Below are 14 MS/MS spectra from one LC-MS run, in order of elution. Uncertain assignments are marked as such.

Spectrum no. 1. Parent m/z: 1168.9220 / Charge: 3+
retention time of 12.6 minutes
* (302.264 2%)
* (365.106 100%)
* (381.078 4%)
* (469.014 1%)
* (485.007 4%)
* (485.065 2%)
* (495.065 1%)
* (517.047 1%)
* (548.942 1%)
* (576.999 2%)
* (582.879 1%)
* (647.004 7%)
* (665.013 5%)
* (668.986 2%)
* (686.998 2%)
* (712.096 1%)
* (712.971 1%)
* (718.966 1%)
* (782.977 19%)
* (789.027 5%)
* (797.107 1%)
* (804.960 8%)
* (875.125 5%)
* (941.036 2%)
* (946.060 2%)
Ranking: no confident match

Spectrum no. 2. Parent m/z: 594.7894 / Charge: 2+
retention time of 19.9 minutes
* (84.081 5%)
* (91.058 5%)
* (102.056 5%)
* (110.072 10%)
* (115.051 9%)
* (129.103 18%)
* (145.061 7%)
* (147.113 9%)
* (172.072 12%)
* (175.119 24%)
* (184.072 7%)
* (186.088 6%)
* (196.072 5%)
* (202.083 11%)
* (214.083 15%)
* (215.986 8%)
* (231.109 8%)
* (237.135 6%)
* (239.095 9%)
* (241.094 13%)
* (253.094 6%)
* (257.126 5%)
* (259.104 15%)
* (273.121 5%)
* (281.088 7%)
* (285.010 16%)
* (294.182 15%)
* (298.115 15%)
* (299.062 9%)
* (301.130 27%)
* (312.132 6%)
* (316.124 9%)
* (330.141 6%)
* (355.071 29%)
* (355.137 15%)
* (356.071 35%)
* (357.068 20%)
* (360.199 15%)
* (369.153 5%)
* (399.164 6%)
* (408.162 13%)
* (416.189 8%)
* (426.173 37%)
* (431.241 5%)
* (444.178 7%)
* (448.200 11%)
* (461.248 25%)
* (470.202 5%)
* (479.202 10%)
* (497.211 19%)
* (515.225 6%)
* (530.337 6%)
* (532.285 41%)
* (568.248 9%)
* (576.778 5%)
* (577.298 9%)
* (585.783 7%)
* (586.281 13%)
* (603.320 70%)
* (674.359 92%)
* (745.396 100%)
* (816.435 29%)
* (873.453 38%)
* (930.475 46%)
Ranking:
- SGGGGGVAGERER - likely
Fragment matches: imm(E) at 102.06; b2 at 145.06; internal GGG at 172.07; y1 at 175.12; b3-H2O at 184.07; b3 at 202.08; a4 at 231.11; b4-H2O at 241.09; b4 at 259.10; b5-H2O at 298.12; b5 at 316.12; b6-H2O at 355.14; prec-H2O²⁺ at 585.78; prec-NH3²⁺ at 586.28; y7 at 816.44; y8 at 873.45; y9 at 930.48

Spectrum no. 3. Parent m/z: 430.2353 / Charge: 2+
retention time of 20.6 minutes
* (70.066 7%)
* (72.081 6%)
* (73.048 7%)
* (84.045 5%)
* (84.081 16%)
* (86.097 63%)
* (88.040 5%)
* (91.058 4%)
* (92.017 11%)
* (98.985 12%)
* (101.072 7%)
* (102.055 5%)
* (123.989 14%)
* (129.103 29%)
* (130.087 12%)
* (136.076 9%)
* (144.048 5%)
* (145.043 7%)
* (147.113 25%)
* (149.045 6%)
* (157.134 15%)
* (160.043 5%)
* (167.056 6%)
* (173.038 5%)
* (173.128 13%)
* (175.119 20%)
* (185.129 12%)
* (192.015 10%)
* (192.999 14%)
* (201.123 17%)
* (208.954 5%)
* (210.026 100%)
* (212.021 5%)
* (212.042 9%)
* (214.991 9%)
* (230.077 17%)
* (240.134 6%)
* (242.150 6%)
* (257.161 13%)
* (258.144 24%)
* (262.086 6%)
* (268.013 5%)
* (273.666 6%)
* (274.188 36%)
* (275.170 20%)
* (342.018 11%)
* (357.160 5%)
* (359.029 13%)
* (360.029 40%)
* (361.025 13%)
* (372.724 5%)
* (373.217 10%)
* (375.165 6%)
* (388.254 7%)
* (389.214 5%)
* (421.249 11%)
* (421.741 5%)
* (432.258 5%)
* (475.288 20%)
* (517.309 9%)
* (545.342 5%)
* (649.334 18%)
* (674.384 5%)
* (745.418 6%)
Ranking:
- DNLKDVR - probable
Intensity explained: 23% | Species: Ectocarpus siliculosus
Fragment matches: imm(V) at 72.08; imm(K-NH3) at 84.08; imm(L/I) at 86.10; a1 at 88.04; y1 at 175.12; b2 at 230.08; y2-NH3 at 257.16; y2 at 274.19; y6²⁺ at 372.72; y3 at 389.21; y4 at 517.31

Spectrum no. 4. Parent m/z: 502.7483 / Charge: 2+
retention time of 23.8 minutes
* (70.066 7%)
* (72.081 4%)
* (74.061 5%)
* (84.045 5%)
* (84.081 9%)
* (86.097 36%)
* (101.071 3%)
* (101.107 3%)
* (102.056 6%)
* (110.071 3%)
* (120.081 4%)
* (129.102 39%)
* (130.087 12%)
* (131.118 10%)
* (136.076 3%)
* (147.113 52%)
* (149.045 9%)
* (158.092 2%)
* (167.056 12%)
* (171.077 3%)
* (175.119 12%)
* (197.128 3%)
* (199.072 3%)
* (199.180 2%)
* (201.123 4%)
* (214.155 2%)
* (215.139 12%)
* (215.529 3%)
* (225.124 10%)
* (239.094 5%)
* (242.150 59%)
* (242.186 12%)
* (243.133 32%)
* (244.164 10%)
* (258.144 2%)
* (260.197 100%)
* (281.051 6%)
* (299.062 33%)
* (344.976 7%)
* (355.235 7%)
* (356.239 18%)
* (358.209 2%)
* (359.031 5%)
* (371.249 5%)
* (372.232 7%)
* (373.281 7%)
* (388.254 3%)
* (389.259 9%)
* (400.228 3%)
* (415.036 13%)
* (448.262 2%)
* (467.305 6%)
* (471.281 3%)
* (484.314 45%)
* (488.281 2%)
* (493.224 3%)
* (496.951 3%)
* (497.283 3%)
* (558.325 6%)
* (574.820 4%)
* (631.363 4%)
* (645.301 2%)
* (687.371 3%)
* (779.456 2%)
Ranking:
- ESTESLNPK - likely
Fragment matches: imm(P) at 70.07; imm(T) at 74.06; imm(E-H2O) at 84.05; imm(K-NH3) at 84.08; imm(L/I) at 86.10; imm(K) at 101.11; a1 at 102.06; y1-H2O at 129.10; y1-NH3 at 130.09; y1 at 147.11; b2-H2O at 199.07; y2 at 244.16; y3 at 358.21; y5 at 558.33; y6 at 687.37

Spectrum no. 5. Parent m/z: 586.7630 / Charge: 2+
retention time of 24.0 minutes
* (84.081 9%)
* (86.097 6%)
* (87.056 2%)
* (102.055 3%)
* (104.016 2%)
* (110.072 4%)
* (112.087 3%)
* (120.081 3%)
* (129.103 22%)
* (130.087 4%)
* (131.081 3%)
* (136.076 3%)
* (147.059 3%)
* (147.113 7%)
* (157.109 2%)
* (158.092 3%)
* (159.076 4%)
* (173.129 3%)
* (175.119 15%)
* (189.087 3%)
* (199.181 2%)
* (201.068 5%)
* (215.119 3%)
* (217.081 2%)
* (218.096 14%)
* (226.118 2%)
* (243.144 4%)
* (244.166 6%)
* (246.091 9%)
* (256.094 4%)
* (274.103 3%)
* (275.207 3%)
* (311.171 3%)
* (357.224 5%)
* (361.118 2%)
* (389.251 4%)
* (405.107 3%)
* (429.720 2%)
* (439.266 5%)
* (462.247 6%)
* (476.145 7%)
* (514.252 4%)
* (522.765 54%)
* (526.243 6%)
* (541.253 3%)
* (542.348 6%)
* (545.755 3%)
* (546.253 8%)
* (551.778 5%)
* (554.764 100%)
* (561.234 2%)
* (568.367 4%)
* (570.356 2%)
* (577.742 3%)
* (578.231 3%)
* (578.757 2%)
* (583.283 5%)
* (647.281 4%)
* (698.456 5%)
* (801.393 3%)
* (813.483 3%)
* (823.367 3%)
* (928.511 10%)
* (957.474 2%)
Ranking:
- REVM[Oxidation]DGFM[Oxidation]R - unlikely
Fragment matches: imm(E) at 102.06; imm(R-NH3) at 112.09; imm(F) at 120.08; y1-H2O at 157.11; y1-NH3 at 158.09; y1 at 175.12; a3 at 357.22; y4-CH4SO at 462.25; b4-H2O at 514.25; y4 at 526.24; prec-CH4SO²⁺ at 554.76; b5-CH4SO at 583.28; b5 at 647.28

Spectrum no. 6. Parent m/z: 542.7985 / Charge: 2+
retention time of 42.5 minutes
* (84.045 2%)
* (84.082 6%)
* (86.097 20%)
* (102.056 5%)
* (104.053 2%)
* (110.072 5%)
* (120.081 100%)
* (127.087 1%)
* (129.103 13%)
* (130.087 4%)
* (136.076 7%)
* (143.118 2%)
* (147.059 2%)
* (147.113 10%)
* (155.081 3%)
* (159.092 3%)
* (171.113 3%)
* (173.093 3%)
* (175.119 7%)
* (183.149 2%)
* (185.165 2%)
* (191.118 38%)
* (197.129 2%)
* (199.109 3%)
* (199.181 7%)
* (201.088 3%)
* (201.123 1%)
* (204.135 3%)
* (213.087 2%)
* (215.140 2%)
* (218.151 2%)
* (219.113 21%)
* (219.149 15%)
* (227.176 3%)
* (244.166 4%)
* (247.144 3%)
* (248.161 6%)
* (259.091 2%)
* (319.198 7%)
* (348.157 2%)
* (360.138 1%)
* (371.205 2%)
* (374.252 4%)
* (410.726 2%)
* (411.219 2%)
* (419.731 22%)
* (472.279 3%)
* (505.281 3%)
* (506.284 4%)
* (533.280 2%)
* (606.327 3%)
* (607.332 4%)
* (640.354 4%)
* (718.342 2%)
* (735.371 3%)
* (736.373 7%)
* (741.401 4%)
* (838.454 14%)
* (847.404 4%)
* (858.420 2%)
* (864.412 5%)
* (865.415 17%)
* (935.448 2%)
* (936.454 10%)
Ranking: no peptide assigned
Part of the spectrum fits: FAEETWATK (2+), giving y1 at 147.11; b2 at 219.11; y2 at 248.16; y3 at 319.20; b3 at 348.16; y4 at 505.28; y5 at 606.33; y6 at 735.37; y7 at 864.41; y8 at 935.45

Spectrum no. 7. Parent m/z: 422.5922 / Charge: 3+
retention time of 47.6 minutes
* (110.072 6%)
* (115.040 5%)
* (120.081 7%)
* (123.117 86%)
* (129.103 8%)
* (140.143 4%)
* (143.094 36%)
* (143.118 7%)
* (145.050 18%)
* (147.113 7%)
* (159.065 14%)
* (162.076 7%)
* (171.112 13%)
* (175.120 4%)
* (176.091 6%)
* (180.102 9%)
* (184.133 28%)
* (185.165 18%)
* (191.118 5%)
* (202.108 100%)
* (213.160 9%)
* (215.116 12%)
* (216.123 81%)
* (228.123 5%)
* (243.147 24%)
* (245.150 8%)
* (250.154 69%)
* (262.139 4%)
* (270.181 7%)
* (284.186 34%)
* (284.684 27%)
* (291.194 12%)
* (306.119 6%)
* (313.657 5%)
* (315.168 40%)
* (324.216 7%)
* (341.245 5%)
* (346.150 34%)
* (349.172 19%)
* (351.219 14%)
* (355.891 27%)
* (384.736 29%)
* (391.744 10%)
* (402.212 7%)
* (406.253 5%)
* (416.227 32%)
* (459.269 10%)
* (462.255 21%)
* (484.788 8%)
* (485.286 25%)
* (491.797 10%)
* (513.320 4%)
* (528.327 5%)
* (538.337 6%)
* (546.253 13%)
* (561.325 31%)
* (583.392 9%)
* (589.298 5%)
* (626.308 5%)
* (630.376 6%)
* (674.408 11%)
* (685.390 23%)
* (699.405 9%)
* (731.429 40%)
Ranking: unknown
Part of the spectrum fits: LGIVISDK (2+), giving y1 at 147.11; b2 at 171.11; y2 at 262.14; y3 at 349.17; y4 at 462.26; y5 at 561.33; y6 at 674.41; y7 at 731.43

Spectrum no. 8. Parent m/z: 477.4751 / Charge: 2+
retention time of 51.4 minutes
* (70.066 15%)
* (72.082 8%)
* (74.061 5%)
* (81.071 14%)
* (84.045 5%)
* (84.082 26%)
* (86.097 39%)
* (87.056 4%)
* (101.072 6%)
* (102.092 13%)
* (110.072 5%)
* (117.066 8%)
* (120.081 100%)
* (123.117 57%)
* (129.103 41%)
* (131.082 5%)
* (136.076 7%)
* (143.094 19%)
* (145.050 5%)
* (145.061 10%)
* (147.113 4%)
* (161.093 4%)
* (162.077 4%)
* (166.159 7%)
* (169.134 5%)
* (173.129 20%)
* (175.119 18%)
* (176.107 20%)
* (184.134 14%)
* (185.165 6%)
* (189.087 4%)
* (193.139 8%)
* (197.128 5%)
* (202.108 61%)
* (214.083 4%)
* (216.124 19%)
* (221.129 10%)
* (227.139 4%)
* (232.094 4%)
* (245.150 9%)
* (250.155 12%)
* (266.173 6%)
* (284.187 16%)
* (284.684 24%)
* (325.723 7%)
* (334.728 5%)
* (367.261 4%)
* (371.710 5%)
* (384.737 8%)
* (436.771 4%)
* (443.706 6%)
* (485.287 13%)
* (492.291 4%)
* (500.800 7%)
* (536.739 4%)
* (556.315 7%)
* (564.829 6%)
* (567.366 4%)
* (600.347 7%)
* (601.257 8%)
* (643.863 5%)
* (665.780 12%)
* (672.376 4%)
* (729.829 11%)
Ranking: none found

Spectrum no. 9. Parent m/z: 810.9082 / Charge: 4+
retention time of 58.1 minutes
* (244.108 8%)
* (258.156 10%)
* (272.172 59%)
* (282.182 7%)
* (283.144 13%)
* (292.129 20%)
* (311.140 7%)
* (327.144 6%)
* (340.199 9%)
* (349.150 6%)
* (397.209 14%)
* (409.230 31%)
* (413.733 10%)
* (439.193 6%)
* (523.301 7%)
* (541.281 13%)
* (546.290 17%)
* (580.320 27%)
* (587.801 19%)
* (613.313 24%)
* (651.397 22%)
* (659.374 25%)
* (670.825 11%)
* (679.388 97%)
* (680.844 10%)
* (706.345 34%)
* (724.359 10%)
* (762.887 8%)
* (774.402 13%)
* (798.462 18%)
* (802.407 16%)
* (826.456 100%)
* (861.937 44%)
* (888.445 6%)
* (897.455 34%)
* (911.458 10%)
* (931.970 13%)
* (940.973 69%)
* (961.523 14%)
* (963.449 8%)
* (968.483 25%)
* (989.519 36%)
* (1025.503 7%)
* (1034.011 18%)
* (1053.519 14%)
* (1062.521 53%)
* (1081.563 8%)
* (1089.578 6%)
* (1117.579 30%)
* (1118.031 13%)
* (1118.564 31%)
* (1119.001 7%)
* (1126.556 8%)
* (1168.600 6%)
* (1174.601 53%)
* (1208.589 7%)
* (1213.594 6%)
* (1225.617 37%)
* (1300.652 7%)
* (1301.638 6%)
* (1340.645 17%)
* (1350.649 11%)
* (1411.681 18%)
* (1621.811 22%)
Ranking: none found
Part of the spectrum fits: RTPPAGVFYQGWSATPIANGSLGHDIHHPR (4+), giving b2 at 258.16; y2 at 272.17; y3 at 409.23; b5 at 523.30; y4 at 546.29; b6 at 580.32; y5 at 659.37; b7 at 679.39; y6 at 774.40; b8 at 826.46; y7 at 911.46; y8 at 968.48; b9 at 989.52; y9 at 1081.56; b10 at 1117.58; y10 at 1168.60; b11 at 1174.60; y11 at 1225.62

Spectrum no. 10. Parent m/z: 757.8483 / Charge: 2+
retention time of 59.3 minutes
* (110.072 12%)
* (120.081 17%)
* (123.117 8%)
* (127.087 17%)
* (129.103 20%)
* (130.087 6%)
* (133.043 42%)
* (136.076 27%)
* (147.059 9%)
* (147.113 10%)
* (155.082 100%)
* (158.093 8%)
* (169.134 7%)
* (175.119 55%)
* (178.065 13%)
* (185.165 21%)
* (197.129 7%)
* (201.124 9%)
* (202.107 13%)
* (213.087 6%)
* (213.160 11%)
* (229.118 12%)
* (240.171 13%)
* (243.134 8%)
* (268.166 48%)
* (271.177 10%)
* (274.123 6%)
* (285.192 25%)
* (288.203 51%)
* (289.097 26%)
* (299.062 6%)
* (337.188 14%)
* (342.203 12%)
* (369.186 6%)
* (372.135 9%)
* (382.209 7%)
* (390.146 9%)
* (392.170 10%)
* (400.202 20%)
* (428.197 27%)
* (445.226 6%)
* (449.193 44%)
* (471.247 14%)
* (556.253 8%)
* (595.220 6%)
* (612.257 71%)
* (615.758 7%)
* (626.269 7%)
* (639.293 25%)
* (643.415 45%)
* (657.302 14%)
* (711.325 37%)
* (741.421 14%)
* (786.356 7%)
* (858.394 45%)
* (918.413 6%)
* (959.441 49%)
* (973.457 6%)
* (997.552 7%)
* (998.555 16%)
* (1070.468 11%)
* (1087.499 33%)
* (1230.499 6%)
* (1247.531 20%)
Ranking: none found

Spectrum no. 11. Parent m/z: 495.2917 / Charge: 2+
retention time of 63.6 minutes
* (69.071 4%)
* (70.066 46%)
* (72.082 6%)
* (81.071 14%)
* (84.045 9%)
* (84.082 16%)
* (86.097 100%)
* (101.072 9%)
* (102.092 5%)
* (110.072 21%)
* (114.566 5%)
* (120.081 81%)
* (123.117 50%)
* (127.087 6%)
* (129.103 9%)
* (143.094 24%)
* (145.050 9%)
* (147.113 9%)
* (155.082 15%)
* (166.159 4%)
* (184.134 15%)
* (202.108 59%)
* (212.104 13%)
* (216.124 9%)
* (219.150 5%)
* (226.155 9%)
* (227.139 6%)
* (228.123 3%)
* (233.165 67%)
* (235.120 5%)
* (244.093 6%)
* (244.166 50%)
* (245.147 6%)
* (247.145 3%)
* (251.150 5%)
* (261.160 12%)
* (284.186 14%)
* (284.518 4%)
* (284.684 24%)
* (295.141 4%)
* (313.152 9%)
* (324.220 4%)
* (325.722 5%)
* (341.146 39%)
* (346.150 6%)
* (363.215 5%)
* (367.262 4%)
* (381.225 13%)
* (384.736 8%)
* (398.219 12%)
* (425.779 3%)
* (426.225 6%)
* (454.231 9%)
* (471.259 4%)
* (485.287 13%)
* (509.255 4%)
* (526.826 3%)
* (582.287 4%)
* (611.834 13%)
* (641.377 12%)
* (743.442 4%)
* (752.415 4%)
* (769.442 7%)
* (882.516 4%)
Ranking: unassigned

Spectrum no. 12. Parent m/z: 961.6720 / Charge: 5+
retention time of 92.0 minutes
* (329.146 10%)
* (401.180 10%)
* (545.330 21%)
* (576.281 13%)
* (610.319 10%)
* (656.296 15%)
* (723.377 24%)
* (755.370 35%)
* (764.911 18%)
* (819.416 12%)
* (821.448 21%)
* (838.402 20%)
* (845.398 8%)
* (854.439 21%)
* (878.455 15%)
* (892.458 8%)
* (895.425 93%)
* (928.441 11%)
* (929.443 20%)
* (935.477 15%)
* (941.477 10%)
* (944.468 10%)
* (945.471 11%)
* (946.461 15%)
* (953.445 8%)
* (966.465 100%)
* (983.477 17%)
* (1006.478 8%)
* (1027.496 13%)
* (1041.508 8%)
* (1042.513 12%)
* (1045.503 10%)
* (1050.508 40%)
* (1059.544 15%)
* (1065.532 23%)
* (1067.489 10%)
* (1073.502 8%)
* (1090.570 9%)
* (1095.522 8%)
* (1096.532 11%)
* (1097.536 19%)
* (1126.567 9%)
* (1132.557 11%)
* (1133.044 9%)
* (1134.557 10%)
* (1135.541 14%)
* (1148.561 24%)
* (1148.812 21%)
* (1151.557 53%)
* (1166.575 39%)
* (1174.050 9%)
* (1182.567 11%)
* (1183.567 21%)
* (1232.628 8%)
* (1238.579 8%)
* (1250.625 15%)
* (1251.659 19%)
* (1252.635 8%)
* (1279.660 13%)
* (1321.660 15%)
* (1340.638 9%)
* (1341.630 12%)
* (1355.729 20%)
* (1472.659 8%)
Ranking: no reliable match

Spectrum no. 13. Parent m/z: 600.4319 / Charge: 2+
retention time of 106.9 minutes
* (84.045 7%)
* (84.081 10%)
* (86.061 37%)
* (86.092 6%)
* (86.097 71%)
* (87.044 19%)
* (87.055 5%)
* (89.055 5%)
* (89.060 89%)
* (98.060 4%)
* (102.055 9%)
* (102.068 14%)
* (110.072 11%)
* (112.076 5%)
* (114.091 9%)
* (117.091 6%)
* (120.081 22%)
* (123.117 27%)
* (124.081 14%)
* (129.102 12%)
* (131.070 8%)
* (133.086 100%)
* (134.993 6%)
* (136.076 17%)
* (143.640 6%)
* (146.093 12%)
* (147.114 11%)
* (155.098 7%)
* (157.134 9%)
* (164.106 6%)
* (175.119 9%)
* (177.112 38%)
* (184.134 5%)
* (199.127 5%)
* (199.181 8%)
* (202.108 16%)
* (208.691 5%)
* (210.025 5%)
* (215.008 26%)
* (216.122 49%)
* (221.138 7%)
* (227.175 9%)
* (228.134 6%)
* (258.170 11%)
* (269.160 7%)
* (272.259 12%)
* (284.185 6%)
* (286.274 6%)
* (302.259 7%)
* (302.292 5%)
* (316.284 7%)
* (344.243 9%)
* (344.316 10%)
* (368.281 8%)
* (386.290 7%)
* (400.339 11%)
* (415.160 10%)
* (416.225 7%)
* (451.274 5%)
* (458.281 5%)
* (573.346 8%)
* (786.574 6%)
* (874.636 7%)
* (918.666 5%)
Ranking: none found

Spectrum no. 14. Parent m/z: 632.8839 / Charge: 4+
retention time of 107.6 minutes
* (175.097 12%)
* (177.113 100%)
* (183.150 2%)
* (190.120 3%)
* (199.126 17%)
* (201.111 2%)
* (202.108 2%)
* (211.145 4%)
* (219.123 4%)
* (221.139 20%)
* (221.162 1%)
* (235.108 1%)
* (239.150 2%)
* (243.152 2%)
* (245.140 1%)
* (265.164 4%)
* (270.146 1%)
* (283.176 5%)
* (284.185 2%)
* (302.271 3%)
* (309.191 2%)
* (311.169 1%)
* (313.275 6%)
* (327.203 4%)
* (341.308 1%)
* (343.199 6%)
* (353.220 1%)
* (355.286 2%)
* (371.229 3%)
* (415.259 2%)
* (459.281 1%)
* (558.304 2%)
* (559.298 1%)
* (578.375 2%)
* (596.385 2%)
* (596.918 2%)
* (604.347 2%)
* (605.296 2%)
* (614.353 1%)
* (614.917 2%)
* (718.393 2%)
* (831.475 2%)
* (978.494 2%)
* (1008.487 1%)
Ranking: no reliable match

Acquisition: Organism of origin: Ectocarpus siliculosus. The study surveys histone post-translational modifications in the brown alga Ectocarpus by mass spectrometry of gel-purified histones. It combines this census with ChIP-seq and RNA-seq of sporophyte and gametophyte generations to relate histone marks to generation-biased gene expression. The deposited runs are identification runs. Sample details: strain: Ec32; material: histones from isolated nuclei; extract: acid-extracted histones, SDS-PAGE gel band, protease digest. The protease used was trypsin. Spectra were acquired by HCD fragmentation; the instrument was Q Exactive HF-X.